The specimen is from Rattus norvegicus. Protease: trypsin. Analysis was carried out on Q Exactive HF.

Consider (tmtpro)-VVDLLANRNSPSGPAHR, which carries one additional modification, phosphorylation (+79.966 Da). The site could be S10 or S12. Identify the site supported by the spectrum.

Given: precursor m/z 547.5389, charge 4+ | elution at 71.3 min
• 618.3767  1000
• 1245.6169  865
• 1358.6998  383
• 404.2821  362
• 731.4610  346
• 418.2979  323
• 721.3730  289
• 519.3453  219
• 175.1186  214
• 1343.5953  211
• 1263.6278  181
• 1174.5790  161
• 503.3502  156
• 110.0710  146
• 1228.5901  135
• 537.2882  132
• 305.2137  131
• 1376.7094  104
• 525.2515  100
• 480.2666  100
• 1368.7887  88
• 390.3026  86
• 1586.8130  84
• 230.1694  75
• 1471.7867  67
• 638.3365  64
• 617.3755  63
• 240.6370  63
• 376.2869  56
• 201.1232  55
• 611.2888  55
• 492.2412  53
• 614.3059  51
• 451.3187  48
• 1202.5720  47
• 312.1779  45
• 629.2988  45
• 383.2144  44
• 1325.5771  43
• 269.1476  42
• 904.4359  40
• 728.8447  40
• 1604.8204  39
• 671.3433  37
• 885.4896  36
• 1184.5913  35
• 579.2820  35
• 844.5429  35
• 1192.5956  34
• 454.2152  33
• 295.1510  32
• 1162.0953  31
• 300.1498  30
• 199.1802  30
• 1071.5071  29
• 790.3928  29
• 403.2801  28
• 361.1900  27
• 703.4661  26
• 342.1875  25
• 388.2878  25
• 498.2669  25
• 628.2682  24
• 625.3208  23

The modified residue is S10: (tmtpro)-VVDLLANRNS(ph)PSGPAHR. Looking at y7^2 at 361.1900 and y7 at 721.3730, the match is with S10, not with S12.

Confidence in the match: 0.99
Fragment assignments: y1 at 175.1186; y2 at 312.1779; y3 at 383.2144; y4 at 480.2666; y4^2 at 240.6370; y5 at 537.2882; y5^2 at 269.1476; y7 at 721.3730; y7^2 at 361.1900; y12 at 1343.5953; y13^2 at 728.8447; b1 at 404.2821; b2 at 503.3502; b3 at 618.3767; b4 at 731.4610; b5 at 844.5429; y2-17 at 295.1510; y8-98 at 790.3928; y9-98 at 904.4359; y11-98 at 1174.5790; y11-17^2 at 628.2682; y12-98 at 1245.6169; y12-18 at 1325.5771; y13-98 at 1358.6998; y14-98 at 1471.7867; y15-98 at 1586.8130; b10-98 at 1368.7887; a1 at 376.2869; a4 at 703.4661; int(ANR) at 342.1875; immonium H at 110.0710; whole tag at 305.2137